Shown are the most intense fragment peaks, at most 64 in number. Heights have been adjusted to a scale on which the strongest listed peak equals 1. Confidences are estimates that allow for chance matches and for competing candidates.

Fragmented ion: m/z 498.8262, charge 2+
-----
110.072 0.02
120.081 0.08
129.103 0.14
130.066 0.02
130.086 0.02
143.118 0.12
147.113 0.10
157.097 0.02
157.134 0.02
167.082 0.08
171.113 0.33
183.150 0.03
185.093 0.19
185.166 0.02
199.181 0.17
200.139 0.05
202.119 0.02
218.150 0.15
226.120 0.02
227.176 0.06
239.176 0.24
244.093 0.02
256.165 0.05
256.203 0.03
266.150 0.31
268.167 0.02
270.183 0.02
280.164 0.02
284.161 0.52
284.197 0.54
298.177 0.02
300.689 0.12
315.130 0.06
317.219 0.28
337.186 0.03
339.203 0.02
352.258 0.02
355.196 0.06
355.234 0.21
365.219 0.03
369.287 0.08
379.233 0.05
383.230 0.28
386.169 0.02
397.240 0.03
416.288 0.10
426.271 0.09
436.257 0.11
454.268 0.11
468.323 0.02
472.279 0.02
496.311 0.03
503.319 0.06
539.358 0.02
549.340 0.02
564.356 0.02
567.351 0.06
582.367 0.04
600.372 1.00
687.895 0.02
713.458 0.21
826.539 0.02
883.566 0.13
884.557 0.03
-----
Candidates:
* LGLLPSVVAK 99%
Molecular formula: C47H85N11O12
Monoisotopic mass: 995.6379 Da
Error: -0.1 ppm
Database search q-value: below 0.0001
Protein: ATP synthase subunit 5, mitochondrial (atp-5, Q9P602)
Residues: 123-132
Neutral mass: 995.638 Da
Residues whose order the peaks leave open: none
Annotation:
-----
110.072 0.02 <n/a>
120.081 0.08 <n/a>
129.103 0.14 <y1-H2O>
130.066 0.02 <n/a>
130.086 0.02 <y1-NH3>
143.118 0.12 <a2>
147.113 0.10 <y1>
157.097 0.02 <internal PS-CO>
157.134 0.02 <n/a>
167.082 0.08 <internal PS-H2O>
171.113 0.33 <b2>
183.150 0.03 <n/a>
185.093 0.19 <internal PS>
185.166 0.02 <n/a>
199.181 0.17 <internal LL-CO>
200.139 0.05 <y2-H2O>
202.119 0.02 <n/a>
218.150 0.15 <y2>
226.120 0.02 <n/a>
227.176 0.06 <internal LL>
239.176 0.24 <n/a>
244.093 0.02 <n/a>
256.165 0.05 <n/a>
256.203 0.03 <a3>
266.150 0.31 <internal PSV-H2O>
268.167 0.02 <n/a>
270.183 0.02 <internal VVA>
280.164 0.02 <internal LPS-H2O>
284.161 0.52 <internal PSV>
284.197 0.54 <b3>
298.177 0.02 <internal LPS>
300.689 0.12 <y6++>
315.130 0.06 <n/a>
317.219 0.28 <y3>
337.186 0.03 <n/a>
339.203 0.02 <n/a>
352.258 0.02 <n/a>
355.196 0.06 <n/a>
355.234 0.21 <n/a>
365.219 0.03 <n/a>
369.287 0.08 <n/a>
379.233 0.05 <n/a>
383.230 0.28 <internal PSVV>
386.169 0.02 <n/a>
397.240 0.03 <n/a>
416.288 0.10 <y4>
426.271 0.09 <n/a>
436.257 0.11 <n/a>
454.268 0.11 <internal PSVVA>
468.323 0.02 <n/a>
472.279 0.02 <n/a>
496.311 0.03 <n/a>
503.319 0.06 <y5>
539.358 0.02 <n/a>
549.340 0.02 <n/a>
564.356 0.02 <n/a>
567.351 0.06 <n/a>
582.367 0.04 <y6-H2O>
600.372 1.00 <y6>
687.895 0.02 <n/a>
713.458 0.21 <y7>
826.539 0.02 <y8>
883.566 0.13 <y9>
884.557 0.03 <n/a>
-----

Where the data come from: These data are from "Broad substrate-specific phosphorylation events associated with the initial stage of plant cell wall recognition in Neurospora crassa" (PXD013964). Material from Neurospora crassa was analysed. Conditions of this sample: strain: FGSC 2489; genotype: wild type; medium: Vogel's salts, pre-grown on 2% sucrose; treatment: D-galacturonic acid + L-rhamnose; dose: 1 mM each; time: 2 minute. Cleavage enzyme: trypsin. Run on Q Exactive.